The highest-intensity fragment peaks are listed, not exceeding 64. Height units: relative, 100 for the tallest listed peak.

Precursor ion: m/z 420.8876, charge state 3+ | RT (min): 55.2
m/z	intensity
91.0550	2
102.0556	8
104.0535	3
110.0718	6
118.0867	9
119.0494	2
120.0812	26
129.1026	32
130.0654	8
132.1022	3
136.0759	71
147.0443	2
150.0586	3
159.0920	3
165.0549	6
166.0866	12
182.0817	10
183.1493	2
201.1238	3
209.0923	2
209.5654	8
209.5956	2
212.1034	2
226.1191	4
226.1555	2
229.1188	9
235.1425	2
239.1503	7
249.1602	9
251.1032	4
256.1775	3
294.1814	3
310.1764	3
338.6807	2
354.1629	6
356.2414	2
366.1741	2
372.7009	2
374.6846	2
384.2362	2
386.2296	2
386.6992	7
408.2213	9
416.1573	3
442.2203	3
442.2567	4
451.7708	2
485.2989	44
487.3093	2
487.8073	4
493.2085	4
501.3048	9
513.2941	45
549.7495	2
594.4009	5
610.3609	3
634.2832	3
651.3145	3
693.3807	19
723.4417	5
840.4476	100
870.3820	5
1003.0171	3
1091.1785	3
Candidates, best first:
  VRWAPNENKF	near certain
Modifications: none
Theoretical neutral mass: 1259.6411 Da
Bond coverage: 7 of 9
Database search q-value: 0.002
Source protein: Actin-related protein 2/3 complex subunit 1B (ARPC1B, O15143)
Observed mass: 1259.641 Da
Order taken from the database: V1-R2, N6-E7
Explained peaks:
513.2941	b4
485.2989	a4
120.0812	F immonium
166.0866	y1
408.2213	y3
102.0556	E immonium
239.1503	b2-NH3
442.2567	b3
634.2832	y5-NH3
256.1775	b2
159.0920	W immonium
651.3145	y5
294.1814	y2
366.1741	y6-NH3++
374.6846	y6++

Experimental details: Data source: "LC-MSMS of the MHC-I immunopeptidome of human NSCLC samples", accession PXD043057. Origin (species): Homo sapiens. Sample conditions: material: lung tumor tissue; clinical group: non-small cell lung carcinoma; extract: MHC class I immunoprecipitation (W6/32), eluted peptides. Enzyme field: none; sample not digested. Instrument of acquisition: orbitrap.